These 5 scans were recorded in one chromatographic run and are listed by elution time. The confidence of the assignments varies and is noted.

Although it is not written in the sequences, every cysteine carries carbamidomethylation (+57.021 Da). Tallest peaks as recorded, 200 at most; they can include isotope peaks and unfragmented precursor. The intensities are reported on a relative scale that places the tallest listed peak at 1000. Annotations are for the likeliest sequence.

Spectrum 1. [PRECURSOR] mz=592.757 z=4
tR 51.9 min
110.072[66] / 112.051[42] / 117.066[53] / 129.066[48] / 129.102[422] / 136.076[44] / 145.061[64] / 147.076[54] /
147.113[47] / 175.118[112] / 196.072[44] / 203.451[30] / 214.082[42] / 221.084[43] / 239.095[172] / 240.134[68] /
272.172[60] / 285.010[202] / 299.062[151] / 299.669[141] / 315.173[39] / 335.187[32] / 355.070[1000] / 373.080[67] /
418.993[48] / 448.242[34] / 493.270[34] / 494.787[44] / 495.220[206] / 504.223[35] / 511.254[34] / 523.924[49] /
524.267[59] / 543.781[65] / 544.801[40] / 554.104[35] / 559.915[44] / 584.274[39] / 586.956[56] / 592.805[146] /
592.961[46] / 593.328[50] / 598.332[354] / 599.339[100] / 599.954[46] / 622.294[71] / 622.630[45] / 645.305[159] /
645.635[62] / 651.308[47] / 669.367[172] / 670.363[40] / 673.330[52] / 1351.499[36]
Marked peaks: Imm-H at 110.072, a2 at 117.066, b2 at 145.061, y1 at 175.118, b3-H2O at 214.082, y2 at 272.172, y5++ at 299.669, y6++ at 335.187, y9++ at 493.270, y15+++ at 523.924, y5 at 598.332, y5 iso1 at 599.339, y6 at 669.367, y13++ at 673.330
Assignment: GSSSSS(+79.97)PEHSASSDSTKAPQTPR (prob. 0.40) or GSS(+79.97)SSSPEHSASSDSTKAPQTPR (prob. 0.10) or GSSSS(+79.97)SPEHSASSDSTKAPQTPR (prob. 0.10) or GSSSSSPEHS(+79.97)ASSDSTKAPQTPR (prob. 0.10)
Neutral mass: 2366.999 Da

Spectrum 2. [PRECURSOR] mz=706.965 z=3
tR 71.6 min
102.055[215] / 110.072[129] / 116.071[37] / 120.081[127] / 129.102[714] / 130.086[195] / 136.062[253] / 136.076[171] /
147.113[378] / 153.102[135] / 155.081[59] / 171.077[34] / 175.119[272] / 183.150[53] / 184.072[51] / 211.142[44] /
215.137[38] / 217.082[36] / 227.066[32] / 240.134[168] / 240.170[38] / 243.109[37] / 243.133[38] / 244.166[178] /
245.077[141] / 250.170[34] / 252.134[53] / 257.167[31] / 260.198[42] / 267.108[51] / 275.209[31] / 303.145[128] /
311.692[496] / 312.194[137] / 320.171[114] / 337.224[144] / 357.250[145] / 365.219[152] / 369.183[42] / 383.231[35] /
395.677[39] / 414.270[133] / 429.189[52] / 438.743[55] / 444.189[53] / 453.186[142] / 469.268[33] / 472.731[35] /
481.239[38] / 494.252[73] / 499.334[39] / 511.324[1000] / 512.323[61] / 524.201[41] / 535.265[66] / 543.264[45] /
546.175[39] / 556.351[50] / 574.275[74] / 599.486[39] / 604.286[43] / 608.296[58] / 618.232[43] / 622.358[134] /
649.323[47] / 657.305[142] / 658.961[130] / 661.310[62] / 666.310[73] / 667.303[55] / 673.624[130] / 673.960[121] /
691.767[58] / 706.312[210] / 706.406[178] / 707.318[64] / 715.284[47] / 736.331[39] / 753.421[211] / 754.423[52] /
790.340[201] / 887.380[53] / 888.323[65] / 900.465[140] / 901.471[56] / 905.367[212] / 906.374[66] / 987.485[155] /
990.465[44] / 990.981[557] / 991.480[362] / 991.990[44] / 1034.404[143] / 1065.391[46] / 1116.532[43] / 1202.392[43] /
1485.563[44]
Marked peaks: Imm-E at 102.055, y1-H2O at 129.102, y1-NH3 at 130.086, Imm-Y at 136.076, y1 at 147.113, internal PG at 155.081, internal PI-CO at 183.150, internal PI at 211.142, internal ES at 217.082, internal ED-H2O at 227.066, internal NQ at 243.109, internal ED at 245.077, internal PGP at 252.134, y2 at 260.198, b2-NH3 at 303.145, b2 at 320.171, y3 at 357.250, internal PGPI at 365.219, b7-H3PO4++ at 395.677, y4 at 414.270, b8-H3PO4++ at 453.186, y9++ at 494.252, y5 at 511.324, y5 iso1 at 512.323, b4 at 535.265, b5-H3PO4 at 604.286, y6-NH3 at 622.358, b6-H3PO4 at 661.310, b12-H3PO4++ at 691.767, y7 at 753.421, y7 iso1 at 754.423, b7-H3PO4 at 790.340, b7 at 888.323, y8 at 900.465, y8 iso1 at 901.471, b8-H3PO4 at 905.367, b8-H3PO4 iso1 at 906.374, y9 at 987.485, b9-H3PO4 at 1034.404, y10 at 1116.532, b10-NH3 at 1202.392
Assignment: YRSQS(+79.97)GEDESM(+15.99)NQPGPIK (prob. 0.90) or YRS(+79.97)QSGEDESM(+15.99)NQPGPIK (prob. 0.05)
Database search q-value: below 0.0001
Neutral mass: 2117.873 Da
Order not fixed by the main ion series: Y1-R2, S3-Q4, S5-E7, N12-Q13

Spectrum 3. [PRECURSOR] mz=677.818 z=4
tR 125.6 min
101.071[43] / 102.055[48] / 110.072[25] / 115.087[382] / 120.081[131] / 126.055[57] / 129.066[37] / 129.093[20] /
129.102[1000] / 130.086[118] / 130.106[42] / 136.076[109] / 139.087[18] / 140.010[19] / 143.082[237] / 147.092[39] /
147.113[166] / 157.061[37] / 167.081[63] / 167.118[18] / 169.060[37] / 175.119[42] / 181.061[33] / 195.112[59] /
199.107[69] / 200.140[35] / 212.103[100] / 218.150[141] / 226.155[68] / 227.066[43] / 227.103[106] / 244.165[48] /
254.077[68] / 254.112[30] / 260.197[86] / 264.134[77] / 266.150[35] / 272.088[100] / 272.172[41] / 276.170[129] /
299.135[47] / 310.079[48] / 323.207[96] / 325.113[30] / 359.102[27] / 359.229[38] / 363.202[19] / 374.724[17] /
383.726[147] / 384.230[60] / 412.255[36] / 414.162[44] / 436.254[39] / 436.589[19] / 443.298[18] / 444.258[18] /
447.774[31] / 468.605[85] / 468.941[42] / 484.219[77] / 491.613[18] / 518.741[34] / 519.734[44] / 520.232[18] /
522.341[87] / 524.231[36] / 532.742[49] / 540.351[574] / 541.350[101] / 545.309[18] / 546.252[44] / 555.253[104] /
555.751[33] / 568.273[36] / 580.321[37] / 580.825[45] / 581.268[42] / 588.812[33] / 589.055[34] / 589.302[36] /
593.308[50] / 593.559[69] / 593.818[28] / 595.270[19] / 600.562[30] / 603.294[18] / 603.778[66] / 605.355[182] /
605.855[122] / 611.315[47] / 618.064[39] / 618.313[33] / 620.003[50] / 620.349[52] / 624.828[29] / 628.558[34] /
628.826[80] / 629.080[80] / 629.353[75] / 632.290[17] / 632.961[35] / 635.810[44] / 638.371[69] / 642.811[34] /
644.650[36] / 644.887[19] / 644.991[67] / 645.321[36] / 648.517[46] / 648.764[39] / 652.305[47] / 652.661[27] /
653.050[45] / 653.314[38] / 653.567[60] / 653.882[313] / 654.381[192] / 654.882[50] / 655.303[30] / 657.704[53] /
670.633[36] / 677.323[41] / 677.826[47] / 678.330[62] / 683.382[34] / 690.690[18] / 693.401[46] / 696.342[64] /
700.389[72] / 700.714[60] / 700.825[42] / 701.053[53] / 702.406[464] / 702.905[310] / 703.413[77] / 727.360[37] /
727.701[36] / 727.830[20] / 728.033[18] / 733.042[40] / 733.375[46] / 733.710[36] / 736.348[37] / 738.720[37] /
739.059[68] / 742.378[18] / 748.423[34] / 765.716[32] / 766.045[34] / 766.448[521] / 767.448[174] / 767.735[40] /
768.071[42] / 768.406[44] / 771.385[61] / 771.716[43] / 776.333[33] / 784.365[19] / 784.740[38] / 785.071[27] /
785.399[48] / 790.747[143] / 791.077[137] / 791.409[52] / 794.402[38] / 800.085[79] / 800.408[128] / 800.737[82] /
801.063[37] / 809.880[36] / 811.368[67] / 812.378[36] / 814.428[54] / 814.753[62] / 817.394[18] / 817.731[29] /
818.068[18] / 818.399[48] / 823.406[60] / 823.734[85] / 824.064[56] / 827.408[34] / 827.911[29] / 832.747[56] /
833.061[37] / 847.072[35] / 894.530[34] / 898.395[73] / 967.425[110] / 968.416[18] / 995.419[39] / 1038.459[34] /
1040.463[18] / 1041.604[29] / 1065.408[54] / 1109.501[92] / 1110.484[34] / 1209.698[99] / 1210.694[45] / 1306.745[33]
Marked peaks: Imm-Q at 101.071, Imm-E at 102.055, a2 at 115.087, Imm-F at 120.081, y1-H2O at 129.102, y1-NH3 at 130.086, y1-H2O iso1 at 130.106, b2 at 143.082, y1 at 147.113, internal PP-CO at 167.118, internal PP at 195.112, internal PE-CO at 199.107, y2-H2O at 200.140, b3-H3PO4 at 212.103, y2 at 218.150, internal KP at 226.155, internal PE at 227.103, internal PPA at 266.150, internal FK at 276.170, b4-H3PO4 at 299.135, b3 at 310.079, internal PPK at 323.207, internal PPPA at 363.202, y7-H2O++ at 374.724, y7++ at 383.726, y7++ iso1 at 384.230, b5-H3PO4 at 414.162, y12+++ at 436.254, y12+++ iso1 at 436.589, y4 at 443.298, internal PAFK at 444.258, y8++ at 447.774, y13+++ at 468.605, y13+++ iso1 at 468.941, y5 at 540.351, y5 iso1 at 541.350, y11++ at 605.355, y11++ iso1 at 605.855, y17+++ at 652.661, y12++ at 653.882, y12++ iso1 at 654.381, y12++ iso2 at 654.882, b7-H3PO4 at 655.303, y13-H2O++ at 693.401, y13++ at 702.406, y13++ iso1 at 702.905, y19+++ at 733.042, y19+++ iso1 at 733.375, y19+++ iso2 at 733.710, y7 at 766.448, y7 iso1 at 767.448, y20+++ at 771.385, y20+++ iso1 at 771.716, y9 at 1041.604, y11 at 1209.698, y11 iso1 at 1210.694, y12 at 1306.745
Assignment: AAS(+79.97)SDQLRDNS(+79.97)PPPAFKPEPPKAK (prob. 0.75) or AASS(+79.97)DQLRDNS(+79.97)PPPAFKPEPPKAK (prob. 0.10)
Neutral mass: 2707.243 Da

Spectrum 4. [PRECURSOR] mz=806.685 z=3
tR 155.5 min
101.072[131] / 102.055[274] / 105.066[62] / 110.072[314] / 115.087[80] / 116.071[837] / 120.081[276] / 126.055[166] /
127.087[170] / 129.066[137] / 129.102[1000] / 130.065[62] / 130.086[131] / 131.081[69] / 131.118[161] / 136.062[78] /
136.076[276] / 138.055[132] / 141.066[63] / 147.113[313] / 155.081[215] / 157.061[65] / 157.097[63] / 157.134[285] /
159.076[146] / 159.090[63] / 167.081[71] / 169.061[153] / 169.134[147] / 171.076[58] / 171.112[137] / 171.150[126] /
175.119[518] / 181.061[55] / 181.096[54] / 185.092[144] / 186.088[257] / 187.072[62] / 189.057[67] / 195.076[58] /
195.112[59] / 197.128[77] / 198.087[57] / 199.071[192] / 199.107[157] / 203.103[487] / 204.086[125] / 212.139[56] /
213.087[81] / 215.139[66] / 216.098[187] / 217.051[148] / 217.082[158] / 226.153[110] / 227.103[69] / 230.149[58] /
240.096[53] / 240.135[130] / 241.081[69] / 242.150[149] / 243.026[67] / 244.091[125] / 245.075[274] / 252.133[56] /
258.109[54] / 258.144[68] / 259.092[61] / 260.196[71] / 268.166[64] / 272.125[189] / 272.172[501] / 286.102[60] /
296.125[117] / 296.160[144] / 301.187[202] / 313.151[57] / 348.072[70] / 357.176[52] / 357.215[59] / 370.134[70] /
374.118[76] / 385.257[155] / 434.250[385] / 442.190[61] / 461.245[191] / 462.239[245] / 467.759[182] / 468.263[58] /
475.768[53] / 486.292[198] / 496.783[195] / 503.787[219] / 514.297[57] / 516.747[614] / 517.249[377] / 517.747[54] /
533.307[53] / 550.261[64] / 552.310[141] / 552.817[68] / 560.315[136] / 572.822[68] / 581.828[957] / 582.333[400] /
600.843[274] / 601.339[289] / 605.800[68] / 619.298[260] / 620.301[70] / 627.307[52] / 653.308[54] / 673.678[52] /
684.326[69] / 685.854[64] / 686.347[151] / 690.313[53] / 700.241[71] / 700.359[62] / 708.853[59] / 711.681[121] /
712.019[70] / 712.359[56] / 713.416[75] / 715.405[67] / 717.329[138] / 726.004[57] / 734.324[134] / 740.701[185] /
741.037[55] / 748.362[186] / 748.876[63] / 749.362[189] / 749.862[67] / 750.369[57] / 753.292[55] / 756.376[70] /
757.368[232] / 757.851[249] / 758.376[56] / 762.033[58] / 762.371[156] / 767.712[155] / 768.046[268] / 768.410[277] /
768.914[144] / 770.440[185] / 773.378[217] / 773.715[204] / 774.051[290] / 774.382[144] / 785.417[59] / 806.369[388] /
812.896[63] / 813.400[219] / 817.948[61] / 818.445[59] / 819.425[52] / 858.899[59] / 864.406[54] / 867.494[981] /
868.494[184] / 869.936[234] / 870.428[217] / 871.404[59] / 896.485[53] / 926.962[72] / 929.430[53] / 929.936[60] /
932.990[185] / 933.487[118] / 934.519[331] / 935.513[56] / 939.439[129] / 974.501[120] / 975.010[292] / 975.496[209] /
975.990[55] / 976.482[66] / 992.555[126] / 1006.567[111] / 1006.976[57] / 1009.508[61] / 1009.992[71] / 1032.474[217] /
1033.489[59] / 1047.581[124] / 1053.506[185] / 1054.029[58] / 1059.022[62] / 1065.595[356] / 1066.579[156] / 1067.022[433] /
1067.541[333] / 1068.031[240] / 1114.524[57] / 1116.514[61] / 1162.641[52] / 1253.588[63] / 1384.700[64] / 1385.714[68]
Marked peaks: Imm-Q at 101.072, Imm-E at 102.055, y1-H2O at 129.102, y1-NH3 at 130.086, y1 at 147.113, internal AGS-H2O at 198.087, internal AGS at 216.098, a2 at 217.082, y2-H2O at 226.153, internal DAG at 244.091, b2 at 245.075, internal GPP at 252.133, internal ADA at 258.109, internal LGP at 268.166, internal PPT at 296.160, y3 at 301.187, internal GPTT at 357.176, y7++ at 357.215, b3 at 374.118, y9++ at 434.250, y10-H2O++ at 475.768, y12-H2O++ at 572.822, y12++ at 581.828, y12++ iso1 at 582.333, b6-H3PO4 at 700.241, y7 at 713.416, y8 at 770.440, y9 at 867.494, y9 iso1 at 868.494, y11-H2O at 1047.581, y11 at 1065.595, y12 at 1162.641
Assignment: DEEQS(+79.97)EADAGSGPPTPGPTTLGPK (prob. 0.70) or DEEQSEADAGS(+79.97)GPPTPGPTTLGPK (prob. 0.20)
Neutral mass: 2417.033 Da

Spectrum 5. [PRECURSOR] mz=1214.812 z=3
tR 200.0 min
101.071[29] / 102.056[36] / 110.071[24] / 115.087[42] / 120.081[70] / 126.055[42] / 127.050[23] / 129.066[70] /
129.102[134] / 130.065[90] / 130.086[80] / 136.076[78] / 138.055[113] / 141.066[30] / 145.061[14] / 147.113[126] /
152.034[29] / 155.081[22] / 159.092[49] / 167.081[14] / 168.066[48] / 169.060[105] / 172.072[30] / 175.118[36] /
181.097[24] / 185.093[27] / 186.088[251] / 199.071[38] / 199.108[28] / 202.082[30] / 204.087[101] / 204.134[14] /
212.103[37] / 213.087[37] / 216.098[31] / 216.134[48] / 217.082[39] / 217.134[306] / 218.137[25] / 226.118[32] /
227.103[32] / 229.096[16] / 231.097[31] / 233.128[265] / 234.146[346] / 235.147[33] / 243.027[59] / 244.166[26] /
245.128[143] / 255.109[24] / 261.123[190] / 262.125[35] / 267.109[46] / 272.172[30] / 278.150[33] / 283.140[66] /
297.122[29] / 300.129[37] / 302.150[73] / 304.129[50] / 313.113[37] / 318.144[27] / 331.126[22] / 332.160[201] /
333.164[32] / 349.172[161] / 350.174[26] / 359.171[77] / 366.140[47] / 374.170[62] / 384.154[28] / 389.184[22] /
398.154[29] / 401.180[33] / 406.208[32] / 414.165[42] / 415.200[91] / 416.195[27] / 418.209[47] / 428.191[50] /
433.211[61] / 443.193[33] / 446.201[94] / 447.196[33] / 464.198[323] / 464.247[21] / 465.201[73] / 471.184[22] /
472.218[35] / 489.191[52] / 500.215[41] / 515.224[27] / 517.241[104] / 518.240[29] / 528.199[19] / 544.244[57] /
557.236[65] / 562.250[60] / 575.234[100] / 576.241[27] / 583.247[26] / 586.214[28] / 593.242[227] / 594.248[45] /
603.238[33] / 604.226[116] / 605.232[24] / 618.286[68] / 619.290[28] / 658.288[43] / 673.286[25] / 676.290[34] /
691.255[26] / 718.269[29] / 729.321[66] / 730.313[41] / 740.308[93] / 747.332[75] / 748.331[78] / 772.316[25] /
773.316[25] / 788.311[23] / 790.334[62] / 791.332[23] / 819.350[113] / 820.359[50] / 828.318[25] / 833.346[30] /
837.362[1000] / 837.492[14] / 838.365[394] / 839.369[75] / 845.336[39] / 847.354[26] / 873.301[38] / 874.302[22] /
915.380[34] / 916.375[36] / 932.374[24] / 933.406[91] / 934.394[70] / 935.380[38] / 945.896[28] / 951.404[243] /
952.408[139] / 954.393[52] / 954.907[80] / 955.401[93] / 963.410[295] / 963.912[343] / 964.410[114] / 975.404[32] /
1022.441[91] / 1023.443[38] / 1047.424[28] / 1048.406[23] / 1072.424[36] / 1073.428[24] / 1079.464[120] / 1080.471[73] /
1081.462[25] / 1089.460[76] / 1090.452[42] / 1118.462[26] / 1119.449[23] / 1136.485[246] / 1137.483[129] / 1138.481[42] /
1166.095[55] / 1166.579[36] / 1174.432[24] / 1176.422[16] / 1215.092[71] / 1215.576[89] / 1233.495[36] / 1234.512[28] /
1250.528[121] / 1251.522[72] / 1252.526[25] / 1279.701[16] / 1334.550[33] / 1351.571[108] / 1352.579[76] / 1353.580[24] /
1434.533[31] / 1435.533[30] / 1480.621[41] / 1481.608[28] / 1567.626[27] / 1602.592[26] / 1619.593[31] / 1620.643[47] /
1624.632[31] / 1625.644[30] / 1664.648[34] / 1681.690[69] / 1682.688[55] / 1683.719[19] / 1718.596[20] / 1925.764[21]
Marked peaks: Imm-Q at 101.071, Imm-E at 102.056, Imm-F at 120.081, internal GS-H2O at 127.050, internal GA at 129.066, y1-H2O at 129.102, y1-NH3 at 130.086, Imm-Y at 136.076, internal GS at 145.061, y1 at 147.113, Imm-W at 159.092, b2-NH3 at 169.060, internal GN at 172.072, b2 at 186.088, internal SE-H2O at 199.071, internal GGS at 202.082, internal NP at 212.103, internal TE-H2O at 213.087, internal TN at 216.098, y2-H2O at 216.134, internal SE at 217.082, internal PF-CO at 217.134, internal PF-CO iso1 at 218.137, internal QP at 226.118, internal TE at 231.097, internal PY-CO at 233.128, y2 at 234.146, y2 iso1 at 235.147, internal PF at 245.128, internal PY at 261.123, internal PY iso1 at 262.125, b3 at 283.140, y5++ at 297.122, internal NGGA at 300.129, internal PFG at 302.150, internal GGSE at 331.126, internal PYA at 332.160, internal PYA iso1 at 333.164, y3 at 349.172, y3 iso1 at 350.174, internal NPF at 359.171, internal PFE at 374.170, internal QPY at 389.184, internal GNPF at 416.195, a4 at 418.209, b4-H2O at 428.191, internal PYAT at 433.211, b4 at 446.201, y4 at 464.198, internal YATE at 465.201, b5-NH3 at 500.215, b5 at 517.241, internal PYATE at 562.250, y5-H2O at 575.234, y5-H2O iso1 at 576.241, y5 at 593.242, y5 iso1 at 594.248, internal PFEDD at 604.226, internal PFEDD iso1 at 605.232, b6 at 618.286, b6 iso1 at 619.290, y13++ at 676.290, internal PFEDDS at 691.255, b7-H2O at 729.321, y6 at 740.308, b7 at 747.332, internal PYATEW at 748.331, y7-H2O at 819.350, y7-H2O iso1 at 820.359, y7 at 837.362, y7 iso1 at 838.365, y7 iso2 at 839.369, b8-NH3 at 916.375, b8 at 933.406, y8 at 951.404, y8 iso1 at 952.408, y19++ at 963.410, y19++ iso1 at 963.912, y19++ iso2 at 964.410, y9 at 1022.441, y9 iso1 at 1023.443, y10 at 1079.464, y10 iso1 at 1080.471, y11-NH3 at 1119.449, y11 at 1136.485, y11 iso1 at 1137.483, y11 iso2 at 1138.481, y12-NH3 at 1233.495, y12 at 1250.528, y12 iso1 at 1251.522, y12 iso2 at 1252.526, y13-NH3 at 1334.550, y13 at 1351.571, y13 iso1 at 1352.579, y13 iso2 at 1353.580, y14 at 1480.621, y17 at 1681.690, y17 iso1 at 1682.688
Assignment: GQPYATEWSDDES(+79.97)GNPFGGSETNGGANPFEDDSK (prob. 0.55) or GQPYATEWS(+79.97)DDESGNPFGGSETNGGANPFEDDSK (prob. 0.45)
Neutral mass: 3641.414 Da

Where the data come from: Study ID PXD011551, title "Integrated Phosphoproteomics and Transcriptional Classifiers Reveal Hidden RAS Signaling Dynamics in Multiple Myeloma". Species of origin: Homo sapiens. Experimental condition: health: multiple myeloma; strain: MM.1S; extract: phosphopeptide enrichment (Fe3+-IMAC). Digestion of the proteins employed trypsin. Instrument = Q Exactive Plus; fragmentation = HCD.